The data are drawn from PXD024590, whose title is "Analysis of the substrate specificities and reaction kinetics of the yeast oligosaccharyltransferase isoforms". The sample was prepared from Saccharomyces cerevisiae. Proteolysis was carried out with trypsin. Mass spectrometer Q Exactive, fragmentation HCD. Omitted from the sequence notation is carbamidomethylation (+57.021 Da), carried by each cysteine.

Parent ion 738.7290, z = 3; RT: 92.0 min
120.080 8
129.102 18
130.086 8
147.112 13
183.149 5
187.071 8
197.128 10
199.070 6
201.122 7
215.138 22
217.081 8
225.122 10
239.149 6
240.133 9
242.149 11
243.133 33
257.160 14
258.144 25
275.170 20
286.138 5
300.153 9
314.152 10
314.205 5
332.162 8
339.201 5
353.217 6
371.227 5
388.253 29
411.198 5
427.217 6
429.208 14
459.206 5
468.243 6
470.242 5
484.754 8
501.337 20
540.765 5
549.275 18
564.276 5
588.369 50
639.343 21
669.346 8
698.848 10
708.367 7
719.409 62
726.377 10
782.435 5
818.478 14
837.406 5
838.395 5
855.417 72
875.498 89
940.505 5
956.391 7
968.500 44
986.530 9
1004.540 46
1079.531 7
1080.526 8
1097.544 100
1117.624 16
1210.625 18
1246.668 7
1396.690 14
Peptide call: KGNEPLSEIEIEGVMSLLQK
Reliability: near certain, 99%
Other possibilities: none
Chemical formula: C96H164N24O33S
Mass error: +1.7 ppm
Intensity explained: 93%
Bonds covered: 15 of 19
From protein: Nucleoporin NUP60 (NUP60, P39705)
Order taken from the database: K1-E4, P5-L6
Annotated peaks: b10 (1097.544); y8 (875.498); b8 (855.417); y6 (719.409); y5 (588.369); y9 (1004.540); b9 (968.500); int(EI) (243.133); y3 (388.253); y2-17 (258.144); int(EI-28) (215.138); b6 (639.343); y4 (501.337); y2 (275.170); b10(2+) (549.275); y1-18 (129.102); b11 (1210.625); y10 (1117.624); y7 (818.478); b4 (429.208); y2-18 (257.160); b13 (1396.690); y1 (147.112); int(LQ) (242.149); int(EI-18) (225.122); b13(2+) (698.848); int(MSL-18) (314.152); b7 (726.377); int(IEG) (300.153); y9-18 (986.530); int(SE) (217.081); b10-17 (1080.526); int(MSL) (332.162); y1-17 (130.086); int(EG) (187.071); b9(2+) (484.754); int(PLSEIE) (669.346); b10-18 (1079.531); y11 (1246.668); b7-18 (708.367); int(LS) (201.122); int(EPLS) (427.217); int(SE-18) (199.070); b4-18 (411.198); int(EGV) (286.138); b8-17 (838.395); b10-17(2+) (540.765); b8-18 (837.406); a9 (940.505); y3-17 (371.227); int(SEIE) (459.206); int(SLL) (314.205)